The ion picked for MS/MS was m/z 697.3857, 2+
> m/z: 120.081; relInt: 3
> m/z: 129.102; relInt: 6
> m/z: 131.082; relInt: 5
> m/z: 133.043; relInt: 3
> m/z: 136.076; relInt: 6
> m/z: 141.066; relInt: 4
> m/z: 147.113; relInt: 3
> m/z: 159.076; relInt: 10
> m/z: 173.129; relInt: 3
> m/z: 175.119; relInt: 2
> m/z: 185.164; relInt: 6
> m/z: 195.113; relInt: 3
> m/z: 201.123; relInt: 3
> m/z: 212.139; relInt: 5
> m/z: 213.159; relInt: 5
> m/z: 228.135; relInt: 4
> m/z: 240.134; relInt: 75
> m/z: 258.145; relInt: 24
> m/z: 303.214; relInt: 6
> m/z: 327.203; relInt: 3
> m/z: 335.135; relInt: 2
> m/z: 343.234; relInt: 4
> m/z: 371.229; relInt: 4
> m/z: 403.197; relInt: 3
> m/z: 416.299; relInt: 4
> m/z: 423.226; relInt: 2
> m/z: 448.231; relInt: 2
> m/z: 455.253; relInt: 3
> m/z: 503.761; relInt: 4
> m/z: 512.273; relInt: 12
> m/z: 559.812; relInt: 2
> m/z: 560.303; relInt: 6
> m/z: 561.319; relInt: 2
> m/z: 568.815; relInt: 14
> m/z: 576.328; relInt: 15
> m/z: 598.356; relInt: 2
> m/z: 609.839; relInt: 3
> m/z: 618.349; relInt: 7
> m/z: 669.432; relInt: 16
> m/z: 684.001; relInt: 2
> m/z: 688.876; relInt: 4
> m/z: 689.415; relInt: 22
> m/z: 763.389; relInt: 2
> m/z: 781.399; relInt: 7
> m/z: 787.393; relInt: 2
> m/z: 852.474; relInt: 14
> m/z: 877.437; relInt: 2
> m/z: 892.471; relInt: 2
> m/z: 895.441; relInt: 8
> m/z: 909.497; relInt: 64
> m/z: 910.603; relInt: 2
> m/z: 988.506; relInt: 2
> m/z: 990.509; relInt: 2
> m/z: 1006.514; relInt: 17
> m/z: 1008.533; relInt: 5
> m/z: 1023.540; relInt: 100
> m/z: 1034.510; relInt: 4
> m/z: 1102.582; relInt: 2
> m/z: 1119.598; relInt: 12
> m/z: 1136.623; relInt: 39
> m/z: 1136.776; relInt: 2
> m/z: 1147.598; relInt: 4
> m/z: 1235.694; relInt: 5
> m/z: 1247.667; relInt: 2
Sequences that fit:
  GTVLNGYLC(+57.02)LRK: 99%
PTMs: carbamidomethylation on C9
Theoretical neutral mass: 1392.7548 Da
Precursor error: +1.5 ppm
Share of listed intensity explained: 86%
Bond coverage: 10 of 11
Residues whose order the peaks leave open: G1-T2
Annotated peaks:
> m/z: 120.081; relInt: 3; ann: unassigned
> m/z: 129.102; relInt: 6; ann: y1-H2O
> m/z: 131.082; relInt: 5; ann: a2
> m/z: 133.043; relInt: 3; ann: Imm-C(cam)
> m/z: 136.076; relInt: 6; ann: Imm-Y
> m/z: 141.066; relInt: 4; ann: b2-H2O
> m/z: 147.113; relInt: 3; ann: y1
> m/z: 159.076; relInt: 10; ann: b2
> m/z: 173.129; relInt: 3; ann: int(TV-CO)
> m/z: 175.119; relInt: 2; ann: unassigned
> m/z: 185.164; relInt: 6; ann: int(VL-CO)
> m/z: 195.113; relInt: 3; ann: unassigned
> m/z: 201.123; relInt: 3; ann: int(TV)
> m/z: 212.139; relInt: 5; ann: unassigned
> m/z: 213.159; relInt: 5; ann: int(VL)
> m/z: 228.135; relInt: 4; ann: int(LN)
> m/z: 240.134; relInt: 75; ann: b3-H2O
> m/z: 258.145; relInt: 24; ann: b3
> m/z: 303.214; relInt: 6; ann: y2
> m/z: 327.203; relInt: 3; ann: int(VLN)
> m/z: 335.135; relInt: 2; ann: int(NGY)
> m/z: 343.234; relInt: 4; ann: a4
> m/z: 371.229; relInt: 4; ann: b4
> m/z: 403.197; relInt: 3; ann: unassigned
> m/z: 416.299; relInt: 4; ann: y3
> m/z: 423.226; relInt: 2; ann: unassigned
> m/z: 448.231; relInt: 2; ann: unassigned
> m/z: 455.253; relInt: 3; ann: y7^2
> m/z: 503.761; relInt: 4; ann: y8-NH3^2
> m/z: 512.273; relInt: 12; ann: y8^2
> m/z: 559.812; relInt: 2; ann: unassigned
> m/z: 560.303; relInt: 6; ann: y9-NH3^2
> m/z: 561.319; relInt: 2; ann: unassigned
> m/z: 568.815; relInt: 14; ann: y9^2
> m/z: 576.328; relInt: 15; ann: y4
> m/z: 598.356; relInt: 2; ann: unassigned
> m/z: 609.839; relInt: 3; ann: y10-NH3^2
> m/z: 618.349; relInt: 7; ann: y10^2
> m/z: 669.432; relInt: 16; ann: unassigned
> m/z: 684.001; relInt: 2; ann: unassigned
> m/z: 688.876; relInt: 4; ann: precursor-NH3^2
> m/z: 689.415; relInt: 22; ann: y5
> m/z: 763.389; relInt: 2; ann: unassigned
> m/z: 781.399; relInt: 7; ann: unassigned
> m/z: 787.393; relInt: 2; ann: unassigned
> m/z: 852.474; relInt: 14; ann: y6
> m/z: 877.437; relInt: 2; ann: unassigned
> m/z: 892.471; relInt: 2; ann: y7-NH3
> m/z: 895.441; relInt: 8; ann: unassigned
> m/z: 909.497; relInt: 64; ann: y7
> m/z: 910.603; relInt: 2; ann: unassigned
> m/z: 988.506; relInt: 2; ann: unassigned
> m/z: 990.509; relInt: 2; ann: unassigned
> m/z: 1006.514; relInt: 17; ann: y8-NH3
> m/z: 1008.533; relInt: 5; ann: unassigned
> m/z: 1023.540; relInt: 100; ann: y8
> m/z: 1034.510; relInt: 4; ann: unassigned
> m/z: 1102.582; relInt: 2; ann: unassigned
> m/z: 1119.598; relInt: 12; ann: y9-NH3
> m/z: 1136.623; relInt: 39; ann: y9
> m/z: 1136.776; relInt: 2; ann: unassigned
> m/z: 1147.598; relInt: 4; ann: unassigned
> m/z: 1235.694; relInt: 5; ann: y10
> m/z: 1247.667; relInt: 2; ann: b11

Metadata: For digestion, trypsin was used. Mass spectrometer: Orbitrap Exploris 480. Fragmentation method: HCD.